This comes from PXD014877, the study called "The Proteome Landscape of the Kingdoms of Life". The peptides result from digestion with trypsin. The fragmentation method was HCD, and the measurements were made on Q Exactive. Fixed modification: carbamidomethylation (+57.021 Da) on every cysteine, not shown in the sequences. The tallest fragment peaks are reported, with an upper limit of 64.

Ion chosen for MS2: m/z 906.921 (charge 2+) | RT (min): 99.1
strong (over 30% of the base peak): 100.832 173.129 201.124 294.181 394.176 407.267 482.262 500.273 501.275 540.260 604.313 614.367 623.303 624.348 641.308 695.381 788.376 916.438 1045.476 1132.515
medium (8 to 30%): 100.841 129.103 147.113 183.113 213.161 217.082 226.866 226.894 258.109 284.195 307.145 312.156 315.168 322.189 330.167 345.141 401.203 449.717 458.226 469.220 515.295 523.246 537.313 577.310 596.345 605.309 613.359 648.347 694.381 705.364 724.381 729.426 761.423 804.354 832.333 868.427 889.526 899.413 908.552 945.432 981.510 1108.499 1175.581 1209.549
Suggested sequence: SLNYCGHIYTPISCK
Match confidence: 99%
Close rivals: none close
PTMs: only the fixed ones
Molecular formula: C79H121N21O24S2
Theoretical neutral mass: 1811.8335 Da
Intensity explained: 24%
Neutral mass: 1811.827 Da
Residues whose order the peaks leave open: S1-L2, Y4-C5, G6-H7, P11-I12
Peak labels: 129.10 = y1-H2O+; 147.11 = y1+; 173.13 = a2+; 183.11 = b2-H2O+; 201.12 = b2+; 307.15 = y2+; 315.17 = b3+; 394.18 = y3+; 604.31 = y5+; 705.36 = y6+; 804.35 = a7+; 832.33 = b7+; 868.43 = y7+; 945.43 = b8+; 981.51 = y8+; 1108.50 = b9+; 1175.58 = y10+; 1209.55 = b10+